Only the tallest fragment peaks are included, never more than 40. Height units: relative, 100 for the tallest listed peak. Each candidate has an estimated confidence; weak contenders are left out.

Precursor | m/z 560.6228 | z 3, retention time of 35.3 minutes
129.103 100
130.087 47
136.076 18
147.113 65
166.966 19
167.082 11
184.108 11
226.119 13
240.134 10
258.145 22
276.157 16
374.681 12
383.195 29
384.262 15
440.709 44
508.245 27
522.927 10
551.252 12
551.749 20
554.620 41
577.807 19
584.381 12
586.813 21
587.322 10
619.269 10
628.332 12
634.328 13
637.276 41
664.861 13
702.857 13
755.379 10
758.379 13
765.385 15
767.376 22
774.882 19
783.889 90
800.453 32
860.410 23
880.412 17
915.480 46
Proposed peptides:
* LGGK(+28.03)LSSEDKETMEK (85%)
Modified residues: dimethylation on K4
Protein match: Endoplasmic reticulum chaperone BiP (Hspa5, P20029)
Precursor neutral mass: 1678.847 Da
Residues the ladder does not order: G3-K4, L5-S6, S7-E8, K10-E11, T12-M13
Explained peaks: 147.11: y1, 276.16: y2, 508.25: y4, 765.39: y6, 383.20: y6(2+), 880.41: y7, 440.71: y7(2+), 755.38: y13(2+), 783.89: y14(2+), 522.93: y14(3+), 384.26: b4, 584.38: b6, 800.45: b8, 915.48: b9, 586.81: b11(2+), 702.86: b13(2+), 767.38: b14(2+), 129.10: y1-H2O, 130.09: y1-NH3, 258.15: y2-H2O, 374.68: y6-NH3(2+), 774.88: y14-H2O(2+), 577.81: b11-H2O(2+), 628.33: b12-H2O(2+), 758.38: b14-H2O(2+), 554.62: parent-H2O(3+)

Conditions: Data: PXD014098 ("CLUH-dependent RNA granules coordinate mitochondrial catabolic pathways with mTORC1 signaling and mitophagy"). The biological material was derived from Mus musculus. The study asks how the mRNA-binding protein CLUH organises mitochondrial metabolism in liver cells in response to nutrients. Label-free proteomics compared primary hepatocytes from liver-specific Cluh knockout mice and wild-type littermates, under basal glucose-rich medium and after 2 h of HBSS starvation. Enzyme used for proteolysis: trypsin. The mass spectrometer used was Q Exactive, with HCD as the fragmentation method.